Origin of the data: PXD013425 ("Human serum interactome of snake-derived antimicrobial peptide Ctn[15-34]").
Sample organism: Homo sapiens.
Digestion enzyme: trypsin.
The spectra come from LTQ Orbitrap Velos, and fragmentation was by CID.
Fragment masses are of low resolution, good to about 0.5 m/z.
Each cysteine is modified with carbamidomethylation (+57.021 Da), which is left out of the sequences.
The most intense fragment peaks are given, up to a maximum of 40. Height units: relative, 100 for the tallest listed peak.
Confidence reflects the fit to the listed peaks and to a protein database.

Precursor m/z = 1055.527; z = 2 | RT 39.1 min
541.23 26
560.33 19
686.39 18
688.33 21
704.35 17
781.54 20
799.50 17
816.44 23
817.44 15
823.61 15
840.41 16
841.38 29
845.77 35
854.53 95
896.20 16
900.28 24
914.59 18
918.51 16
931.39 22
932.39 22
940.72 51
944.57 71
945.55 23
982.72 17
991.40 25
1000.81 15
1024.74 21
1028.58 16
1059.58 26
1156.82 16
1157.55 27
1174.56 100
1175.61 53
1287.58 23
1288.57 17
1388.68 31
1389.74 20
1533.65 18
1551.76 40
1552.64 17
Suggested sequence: TEGDGVYTLN[Deamidated]DKKQWINK
Confidence: more likely than not
Alternative assignments: TEGDGVYTLNDKKQ[Deamidated]WINK, less likely
Peak labels for the first candidate:
1174.56: y9
854.53: y14^2
944.57: y7
1175.61: y9 isotope
940.72: y16^2
1551.76: y12
1388.68: y11
1157.55: y9-NH3
1059.58: y8
541.23: b6-H2O
945.55: y7 isotope
1287.58: y10
816.44: y6
931.39: y16-H2O^2
688.33: y5
1389.74: y11 isotope
560.33: y4
1533.65: b14-NH3
1552.64: y12 isotope
1288.57: y10 isotope
704.35: b7-H2O
817.44: y6 isotope